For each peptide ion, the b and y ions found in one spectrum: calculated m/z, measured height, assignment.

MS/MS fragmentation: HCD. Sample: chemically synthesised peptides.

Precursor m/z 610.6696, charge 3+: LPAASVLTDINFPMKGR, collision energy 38
(588.3286; 100) y5
(849.4399; 46) y7
(1178.5986; 32) y10
(735.3970; 28) y6
(211.1441; 26) b2
(962.5240; 24) y8
(1077.5510; 24) y9
(175.1190; 22) y1
(294.6679; 16) y5^2
(282.1812; 14) b3
(491.2759; 14) y4
(232.1404; 14) y2
(539.3188; 13) b6
(868.4775; 13) b9
(1291.6827; 12) y11
(646.3450; 12) y11^2
(360.2354; 10) y3
(353.2183; 7) b4
(589.8030; 6) y10^2
(481.7657; 6) y8^2
(368.2021; 3) y6^2
(652.4028; 3) b7
(739.3952; 2) y13^2
(695.8792; 2) y12^2
(440.2504; 2) b5

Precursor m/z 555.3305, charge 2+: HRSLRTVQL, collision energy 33
(816.4938; 100) y7
(489.7832; 60) b8^2
(294.1673; 38) b2
(425.7539; 31) b7^2
(260.1605; 28) y2
(325.6959; 25) b5^2
(486.8011; 24) y8^2
(729.4617; 22) y6

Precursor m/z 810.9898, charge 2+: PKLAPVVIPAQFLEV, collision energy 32
(818.5499; 100) b8
(705.4658; 44) b7
(1114.6982; 33) b11
(803.4298; 25) y7
(410.2762; 24) b4
(557.8528; 23) b11^2
(1261.7667; 23) b12
(631.3870; 23) b12^2
(606.3973; 12) b6
(986.6397; 11) b10
(226.1550; 9) b2
(247.1288; 9) y2
(916.5139; 8) y8
(1374.8508; 7) b13
(339.2391; 7) b3
(360.2129; 5) y3
(752.4503; 4) b14^2
(687.9290; 4) b13^2
(493.8235; 3) b10^2
(409.7786; 3) b8^2
(507.3289; 2) b5
(635.3399; 2) y5
(118.0863; 2) y1
(915.6026; 2) b9
(458.3049; 2) b9^2

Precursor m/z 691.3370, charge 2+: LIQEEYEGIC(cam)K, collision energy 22
(578.2530; 100) y9^2
(1155.4987; 52) y9
(227.1754; 42) b2
(1027.4401; 41) y8
(355.2340; 28) b3
(307.1435; 24) y2
(477.2490; 24) y4
(769.3549; 23) y6
(898.3975; 20) y7
(606.2916; 16) y5
(634.7950; 13) y10^2
(484.2766; 10) b4
(613.3192; 9) b5
(147.1128; 7) y1
(1075.5306; 5) b9
(905.4251; 4) b7
(776.3825; 4) b6
(420.2275; 3) y3
(962.4465; 3) b8
(1235.5613; 2) b10
(1268.5828; 1) y10
(449.7024; 1) y7^2
(385.1811; 1) y6^2

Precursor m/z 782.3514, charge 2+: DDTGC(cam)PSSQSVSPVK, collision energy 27
(1015.5419; 100) y10
(549.1609; 27) b5
(430.2660; 16) y4
(343.2340; 11) y3
(588.2899; 8) y11^2
(508.2746; 8) y10^2
(332.1089; 8) b3
(389.1303; 8) b4
(1232.5940; 7) y12
(616.3665; 6) y6
(831.4570; 5) y8
(1175.5725; 4) y11
(231.0612; 4) b2
(918.4891; 4) y9
(667.3245; 4) y13^2
(147.1128; 3) y1
(744.4250; 2) y7
(529.3344; 1) y5
(1221.4689; 1) b12
(948.3364; 1) b9
(733.2457; 1) b7
(616.8006; 1) y12^2
(1134.4368; 1) b11
(246.1812; 1) y2
(820.2778; 1) b8
(646.2137; 1) b6

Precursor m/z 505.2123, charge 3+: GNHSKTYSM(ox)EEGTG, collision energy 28
(669.2750; 100) b12^2
(177.0870; 74) y2
(576.2429; 70) b10^2
(640.7642; 58) b11^2
(511.7216; 40) b9^2
(309.1306; 33) b3
(394.6879; 19) b7^2
(788.3686; 16) b7

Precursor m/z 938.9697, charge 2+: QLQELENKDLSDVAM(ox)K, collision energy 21
(464.2537; 100) y4
(365.1853; 73) y3
(818.3984; 63) y14^2
(865.9169; 50) b15^2
(294.1482; 46) y2
(1413.6857; 45) b12
(779.3968; 45) y7
(1136.5616; 42) y10
(894.4237; 38) y8
(1512.7540; 35) b13
(1098.5426; 34) b9
(666.3127; 32) y6
(1583.7911; 28) b14
(499.2511; 25) b4
(1211.6266; 22) b10
(1265.6042; 21) y11
(1378.6882; 20) y12
(612.3351; 20) b5
(370.2085; 20) b3
(741.3777; 19) b6
(579.2807; 17) y5
(792.3992; 17) b14^2
(874.9404; 16) y15^2
(1298.6587; 16) b11
(1022.5187; 14) y9
(1507.7308; 14) y13
(147.1128; 10) y1
(983.5156; 10) b8
(707.3464; 9) b12^2

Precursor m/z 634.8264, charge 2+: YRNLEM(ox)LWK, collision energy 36
(676.3413; 100) b5
(333.1921; 90) y2
(823.3767; 89) b6
(147.1128; 85) y1
(936.4608; 69) b7
(412.1920; 35) b6^2
(547.2987; 22) b4
(1122.5400; 15) b8
(434.2146; 14) b3
(338.6743; 12) b5^2
(320.1717; 12) b2
(446.2762; 9) y3
(561.7737; 6) b8^2
(949.4811; 5) y7
(593.3116; 3) y4
(722.3542; 2) y5

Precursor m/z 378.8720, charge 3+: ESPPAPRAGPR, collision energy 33
(411.2407; 100) y8^2
(459.7670; 28) y9^2
(362.7143; 10) y7^2
(327.1957; 8) y6^2
(175.1190; 3) y1
(400.2303; 2) y4
(503.2831; 2) y10^2
(653.3842; 1) y6
(821.4741; 1) y8
(217.0819; 1) b2
(329.1932; 1) y3
(272.1717; 1) y2
(724.4213; 1) y7
(278.6693; 1) y5^2
(556.3314; 1) y5

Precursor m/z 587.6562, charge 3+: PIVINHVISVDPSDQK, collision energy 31
(574.2831; 100) y5
(337.7029; 80) b6^2
(988.4946; 51) y9
(387.2371; 40) b7^2
(875.4105; 37) y8
(211.1441; 37) b2
(775.9123; 30) y14^2
(674.3984; 26) b6
(689.3101; 16) y6
(275.1714; 14) y2
(487.2951; 14) b9^2
(832.4543; 14) y15^2
(788.3785; 11) y7
(537.3395; 10) b5
(310.2125; 10) b3
(773.4669; 10) b7
(147.1128; 9) y1
(726.3781; 9) y13^2
(443.7791; 8) b8^2
(669.8361; 7) y12^2
(594.3428; 7) b11^2
(1087.5630; 6) y10
(390.1983; 5) y3
(477.2303; 5) y4
(886.5509; 4) b8
(612.8146; 4) y11^2
(423.2966; 3) b4

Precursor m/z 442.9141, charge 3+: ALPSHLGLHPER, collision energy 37
(708.3787; 100) y6
(401.2143; 95) y3
(175.1190; 71) y1
(821.4628; 67) y7
(538.2732; 28) y4
(479.7645; 15) y8^2
(185.1284; 14) b2
(411.2350; 13) y7^2
(523.2805; 13) y9^2
(651.3573; 12) y5
(269.6403; 10) y4^2
(201.1108; 6) y3^2
(354.6930; 6) y6^2
(958.5217; 5) y8
(1045.5537; 5) y9
(326.1823; 3) y5^2

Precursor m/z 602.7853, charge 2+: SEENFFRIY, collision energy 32
(217.0819; 100) b2
(988.4887; 95) y7
(598.3348; 92) y4
(859.4461; 79) y6
(745.4032; 61) y5
(451.2664; 47) y3
(182.0812; 22) y1
(910.4053; 20) b7
(346.1245; 15) b3
(295.1652; 9) y2
(607.2358; 8) b5
(460.1674; 7) b4
(455.7063; 4) b7^2
(1023.4894; 4) b8
(373.2052; 3) y5^2
(1117.5312; 2) y8
(754.3043; 1) b6
(494.7480; 1) y7^2